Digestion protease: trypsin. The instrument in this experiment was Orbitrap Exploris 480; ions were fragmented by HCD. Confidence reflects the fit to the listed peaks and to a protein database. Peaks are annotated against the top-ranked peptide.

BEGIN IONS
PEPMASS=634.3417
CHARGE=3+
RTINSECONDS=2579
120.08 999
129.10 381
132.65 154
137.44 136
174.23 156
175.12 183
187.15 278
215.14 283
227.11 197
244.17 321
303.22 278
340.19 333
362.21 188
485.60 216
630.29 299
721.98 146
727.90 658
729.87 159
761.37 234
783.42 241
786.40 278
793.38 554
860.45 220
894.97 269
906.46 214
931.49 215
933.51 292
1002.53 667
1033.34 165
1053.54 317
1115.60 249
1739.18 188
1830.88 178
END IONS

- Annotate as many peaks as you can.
  immonium F = 120.08 | y9 = 1002.53 | y13++ = 727.90 | internal PEL = 340.19 | b7 = 786.40 | y2 = 303.22 | y10 = 1115.60 | y14-H2O++ = 783.42 | y6 = 761.37 | y7 = 860.45 | y8 = 931.49 | y1 = 175.12

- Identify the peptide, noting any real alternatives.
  {"IGFEPELLAAVDEVN[Deamidated]KR": 0.95}